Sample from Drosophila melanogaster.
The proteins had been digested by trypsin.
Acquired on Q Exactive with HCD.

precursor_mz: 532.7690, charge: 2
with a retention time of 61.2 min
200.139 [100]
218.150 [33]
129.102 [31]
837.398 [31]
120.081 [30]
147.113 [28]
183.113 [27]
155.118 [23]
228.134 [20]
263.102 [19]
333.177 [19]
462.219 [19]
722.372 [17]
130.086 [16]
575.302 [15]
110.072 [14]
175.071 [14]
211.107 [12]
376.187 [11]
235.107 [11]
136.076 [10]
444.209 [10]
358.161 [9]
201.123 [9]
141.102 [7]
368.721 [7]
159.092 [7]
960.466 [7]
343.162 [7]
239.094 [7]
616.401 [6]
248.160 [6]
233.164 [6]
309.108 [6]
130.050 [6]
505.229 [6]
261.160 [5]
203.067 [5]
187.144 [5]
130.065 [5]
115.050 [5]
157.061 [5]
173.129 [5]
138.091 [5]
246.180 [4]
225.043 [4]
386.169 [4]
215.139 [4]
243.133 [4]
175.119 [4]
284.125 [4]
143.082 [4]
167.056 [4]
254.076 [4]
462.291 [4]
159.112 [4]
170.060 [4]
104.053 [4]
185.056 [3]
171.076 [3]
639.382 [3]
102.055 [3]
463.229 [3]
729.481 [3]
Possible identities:
* NLDFLEDAK - 99%
Mods: none | Calculated monoisotopic mass: 1063.5186 Da | Explained intensity: 66% | Protein match: Probable rRNA-processing protein EBP2 homolog (CG1542, Q9V9Z9) | Location: 225-233 | Taxon: Drosophila melanogaster
Labelled peaks:
200.14: a_2
218.15: y_2
129.10: y_1-H2O
837.40: y_7
120.08: F immonium
147.11: y_1
228.13: b_2
263.10: int DF
333.18: y_3
462.22: y_4
722.37: y_6
130.09: y_1-NH3
575.30: y_5
211.11: b_2-NH3
376.19: int LDF
235.11: int DF-CO
444.21: y_4-H2O
358.16: int LED
201.12: y_2-NH3
343.16: b_3
233.16: int FL-CO
505.23: int DFLE
261.16: int FL
215.14: int LE-CO
243.13: int LE
102.06: E immonium